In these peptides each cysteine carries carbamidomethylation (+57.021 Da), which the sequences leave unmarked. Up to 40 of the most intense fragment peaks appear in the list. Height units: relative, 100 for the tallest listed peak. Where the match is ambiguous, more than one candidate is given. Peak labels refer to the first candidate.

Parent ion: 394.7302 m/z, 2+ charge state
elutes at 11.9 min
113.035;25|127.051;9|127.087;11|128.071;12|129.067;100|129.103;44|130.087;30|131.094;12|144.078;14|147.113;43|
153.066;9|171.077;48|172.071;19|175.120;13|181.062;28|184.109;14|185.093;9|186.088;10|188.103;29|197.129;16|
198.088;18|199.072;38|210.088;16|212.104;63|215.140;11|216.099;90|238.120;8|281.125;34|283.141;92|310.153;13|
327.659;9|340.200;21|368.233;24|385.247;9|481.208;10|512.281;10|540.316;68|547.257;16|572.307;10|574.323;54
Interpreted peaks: y5+ = 574.323, y1-H2O+ = 129.103, y1+ = 147.113, y1-NH3+ = 130.087, b2-H2O+ = 197.129, b2+ = 215.140
Top hit: LTENAIK (confidence 0.45) / TLEIQGK (confidence 0.30)

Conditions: Sample species: Homo sapiens. Cleaved with trypsin. Setup: Q Exactive, HCD.